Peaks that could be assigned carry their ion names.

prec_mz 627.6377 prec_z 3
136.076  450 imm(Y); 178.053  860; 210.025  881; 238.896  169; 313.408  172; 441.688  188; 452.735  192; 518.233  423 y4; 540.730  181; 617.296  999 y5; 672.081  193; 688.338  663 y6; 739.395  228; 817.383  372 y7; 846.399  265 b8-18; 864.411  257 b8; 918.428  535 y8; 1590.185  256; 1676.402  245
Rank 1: KYEAEAATVTEAVNGD[Carbamidomethyl]R
Estimated confidence: less likely
Observed mass: 1879.891 Da

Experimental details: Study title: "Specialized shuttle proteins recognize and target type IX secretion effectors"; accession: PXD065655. The biological material was derived from Flavobacterium johnsoniae. Sample conditions: strain: CJ1827 (streptomycin-resistant derivative of ATCC 17061); material: cell lysate; medium: Casitone Yeast Extract (CYE); extract: anti-GFP co-immunoprecipitation after DSSO cross-linking. Protein digestion was performed with trypsin. Which instrument? Q Exactive Plus. Fragments with a clear isotope pattern were recalculated as singly charged ions.